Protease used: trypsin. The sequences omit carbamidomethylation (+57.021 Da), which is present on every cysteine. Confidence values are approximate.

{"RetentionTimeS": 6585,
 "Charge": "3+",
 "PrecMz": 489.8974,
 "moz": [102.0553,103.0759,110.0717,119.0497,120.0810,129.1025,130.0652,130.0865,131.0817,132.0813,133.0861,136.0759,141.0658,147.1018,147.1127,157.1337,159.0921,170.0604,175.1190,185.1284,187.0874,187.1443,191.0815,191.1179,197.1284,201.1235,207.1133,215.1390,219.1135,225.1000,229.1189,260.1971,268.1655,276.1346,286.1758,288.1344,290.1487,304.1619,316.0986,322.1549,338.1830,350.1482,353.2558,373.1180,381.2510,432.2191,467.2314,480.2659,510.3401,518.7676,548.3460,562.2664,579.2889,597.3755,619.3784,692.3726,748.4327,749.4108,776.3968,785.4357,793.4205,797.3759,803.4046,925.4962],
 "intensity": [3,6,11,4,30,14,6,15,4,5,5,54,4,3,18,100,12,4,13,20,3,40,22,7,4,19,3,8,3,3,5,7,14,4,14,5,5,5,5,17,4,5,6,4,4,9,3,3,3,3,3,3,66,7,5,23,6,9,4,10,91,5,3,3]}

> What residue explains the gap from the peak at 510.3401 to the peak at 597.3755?
Taking the difference yields 87.0354, in agreement with serine (S), residue mass 87.0320.

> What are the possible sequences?
YWEGM[+15.9949]GMSHIIK
ID confidence: 0.95

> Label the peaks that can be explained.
{"Imm-Y": 136.0759, "y3^2": 187.1443, "y1": 147.1127, "a2": 322.1549, "y1-NH3": 130.0865, "y1-H2O": 129.1025, "Imm-W": 159.0921, "Imm-H": 110.0717, "y7": 785.4357, "y2": 260.1971, "y5": 597.3755, "b2": 350.1482, "int. SHI": 338.1830, "Imm-E": 102.0553, "y4": 510.3401, "y9-CH4SO": 925.4962}

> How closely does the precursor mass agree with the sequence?
The calculated m/z equals 489.8968; accordingly, the error equals +1.2 ppm.